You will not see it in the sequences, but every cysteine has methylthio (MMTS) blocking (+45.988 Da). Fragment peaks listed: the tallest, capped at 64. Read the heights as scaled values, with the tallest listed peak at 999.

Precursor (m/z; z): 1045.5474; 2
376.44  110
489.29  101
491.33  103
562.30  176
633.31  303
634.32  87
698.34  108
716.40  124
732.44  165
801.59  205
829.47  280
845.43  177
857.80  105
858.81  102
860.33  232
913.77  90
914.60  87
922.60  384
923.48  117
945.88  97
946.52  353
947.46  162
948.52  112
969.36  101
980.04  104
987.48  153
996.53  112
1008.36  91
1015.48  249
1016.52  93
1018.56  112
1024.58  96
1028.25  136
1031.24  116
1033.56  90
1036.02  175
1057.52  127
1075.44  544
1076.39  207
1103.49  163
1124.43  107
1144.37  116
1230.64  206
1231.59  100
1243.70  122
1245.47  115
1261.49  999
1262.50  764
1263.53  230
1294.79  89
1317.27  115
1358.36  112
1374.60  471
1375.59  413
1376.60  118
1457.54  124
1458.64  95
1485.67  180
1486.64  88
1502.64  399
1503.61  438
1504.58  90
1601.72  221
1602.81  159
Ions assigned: 491.33 -> y4; 562.30 -> y5; 633.31 -> y6; 732.44 -> y7; 845.43 -> y8; 946.52 -> y9; 1075.44 -> y10; 1261.49 -> y11; 1374.60 -> y12; 1502.64 -> y13; 1601.72 -> y14; 922.60 -> y16²⁺; 980.04 -> y17²⁺; 489.29 -> b4; 716.40 -> b6; 829.47 -> b7; 1015.48 -> b8; 1144.37 -> b9; 1245.47 -> b10; 1457.54 -> b12; 1057.52 -> y10-H2O; 1243.70 -> y11-H2O; 1485.67 -> y13-NH3; 698.34 -> b6-H2O; 987.48 -> a8; 634.32 -> y6 iso1; 947.46 -> y9 iso1; 1016.52 -> b8 iso1; 1076.39 -> y10 iso1; 1262.50 -> y11 iso1; 1375.59 -> y12 iso1; 1458.64 -> b12 iso1; 1486.64 -> y13-NH3 iso1; 1503.61 -> y13 iso1; 1602.81 -> y14 iso1
Proposed sequence: MDEIVQLWETLVAATDKK (prob. 99%)
Modified residues: none; Cleavages seen: 13 of 17; Protein's organism: Bemisia tabaci; Measured neutral mass: 2089.080 Da; Order not fixed by the main ion series: E3-I4, T15-K18

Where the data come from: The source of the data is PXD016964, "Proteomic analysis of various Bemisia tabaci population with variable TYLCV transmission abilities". The sample was obtained from Bemisia tabaci. Conditions of this sample: material: whole adult insects; medium: cotton seedlings. Proteolysis was carried out with trypsin. MS/MS acquired on LTQ Orbitrap Velos. Fragment m/z values are accurate only to about 0.5.